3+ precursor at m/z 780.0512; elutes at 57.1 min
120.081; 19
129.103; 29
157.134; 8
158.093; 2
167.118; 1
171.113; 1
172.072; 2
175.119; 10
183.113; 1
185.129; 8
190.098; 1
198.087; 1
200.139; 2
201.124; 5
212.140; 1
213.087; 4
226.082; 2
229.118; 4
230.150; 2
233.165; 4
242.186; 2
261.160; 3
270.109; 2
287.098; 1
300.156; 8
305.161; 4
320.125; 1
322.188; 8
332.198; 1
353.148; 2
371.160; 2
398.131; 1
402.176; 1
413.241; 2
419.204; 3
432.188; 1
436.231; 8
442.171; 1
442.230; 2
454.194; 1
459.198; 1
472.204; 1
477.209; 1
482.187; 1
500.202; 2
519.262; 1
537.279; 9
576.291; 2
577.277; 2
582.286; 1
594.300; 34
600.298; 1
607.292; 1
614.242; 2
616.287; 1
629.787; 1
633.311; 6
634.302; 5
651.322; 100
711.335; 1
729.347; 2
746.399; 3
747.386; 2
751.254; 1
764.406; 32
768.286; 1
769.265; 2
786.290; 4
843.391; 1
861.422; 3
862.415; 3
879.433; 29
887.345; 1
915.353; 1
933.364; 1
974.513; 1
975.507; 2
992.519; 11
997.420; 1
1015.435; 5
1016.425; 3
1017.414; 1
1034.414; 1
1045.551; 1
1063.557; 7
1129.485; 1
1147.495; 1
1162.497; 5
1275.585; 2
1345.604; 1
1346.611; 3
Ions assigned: 175.119 = y1 +R | 322.188 = y2 +F | 436.231 = y3 +N | 537.279 = y4 +T | 594.300 = y5 +G | 651.322 = y6 +G | 764.406 = y7 +L | 879.433 = y8 +D | 992.519 = y9 +L | 1063.557 = y10 +A | 843.391 = b8 | 1015.435 = b10 +GD | 1162.497 = b11 +F | 1275.585 = b12 +L | 158.093 = y1-NH3 | 305.161 = y2-NH3 | 419.204 = y3-NH3 | 576.291 = y5-H2O | 577.277 = y5-NH3 | 633.311 = y6-H2O | 634.302 = y6-NH3 | 746.399 = y7-H2O | 747.386 = y7-NH3 | 861.422 = y8-H2O | 974.513 = y9-H2O | 1045.551 = y10-H2O | 198.087 = b2-H2O | 997.420 = b10-H2O | 629.787 = b12-NH3++ | 157.134 = LA-CO internal | 171.113 = LG internal | 185.129 = LA internal | 201.124 = LD-CO internal | 213.087 = PD internal | 229.118 = LD internal | 233.165 = FL-CO internal | 261.160 = FL internal | 270.109 = PDG internal | 300.156 = ALD internal | 320.125 = GDF internal | 332.198 = FLA internal | 371.160 = TPDG internal | 413.241 = LALD internal | 500.202 = PDGTE internal | 120.081 = F immonium
Peptide call: [Carbamyl]-ATPDGTEKGDFLALDLGGTNFR
Posterior probability: 99%
Modifications: carbamylation on the N-terminus
Molecular formula: C101H156N28O36
Monoisotopic mass: 2337.1237 Da
Precursor mass error: +3.4 ppm
Protein match: Hexokinase-2 (HK2, P52789)
Position in protein: 518-539
Protein's organism: Homo sapiens
Observed mass: 2337.132 Da

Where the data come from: The sample material stems from Homo sapiens. How were the ions fragmented? By HCD.